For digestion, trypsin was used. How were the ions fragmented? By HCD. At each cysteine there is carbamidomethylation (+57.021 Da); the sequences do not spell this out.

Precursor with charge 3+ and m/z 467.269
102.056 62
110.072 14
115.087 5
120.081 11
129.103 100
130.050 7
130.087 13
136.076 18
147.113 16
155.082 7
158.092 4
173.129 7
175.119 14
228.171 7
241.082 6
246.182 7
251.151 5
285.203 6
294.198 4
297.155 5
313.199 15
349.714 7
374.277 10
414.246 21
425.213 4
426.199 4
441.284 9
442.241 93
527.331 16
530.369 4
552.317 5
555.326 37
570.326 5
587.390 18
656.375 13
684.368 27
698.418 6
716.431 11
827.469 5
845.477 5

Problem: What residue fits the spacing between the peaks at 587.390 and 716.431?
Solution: The separation is 129.041, consistent with glutamate (E) at residue mass 129.043.

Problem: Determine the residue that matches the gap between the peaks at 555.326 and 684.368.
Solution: A difference of 129.042 is observed; it matches glutamate (E), residue mass 129.043.

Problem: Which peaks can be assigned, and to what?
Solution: 129.103 = y1-H2O, 442.241 = b4, 102.056 = imm. E, 555.326 = b5, 684.368 = b6, 414.246 = a4, 587.390 = y6, 527.331 = a5, 147.113 = y1, 313.199 = b3, 656.375 = a6, 130.087 = y1-NH3, 716.431 = y7, 374.277 = y3, 246.182 = y2, 349.714 = y7-H2O 2+, 228.171 = y2-H2O, 285.203 = a3, 698.418 = y7-H2O, 827.469 = y8-H2O, 845.477 = y8, 294.198 = y6 2+, 425.213 = b4-NH3, 530.369 = y5

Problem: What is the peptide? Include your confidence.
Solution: RGVEIEEGGVKVK (prob. 99%)

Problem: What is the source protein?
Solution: Septin-1 (SEPTIN1, Q8WYJ6), residues 77 to 89.

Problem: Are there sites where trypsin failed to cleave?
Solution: missed=2; after R1 and K11.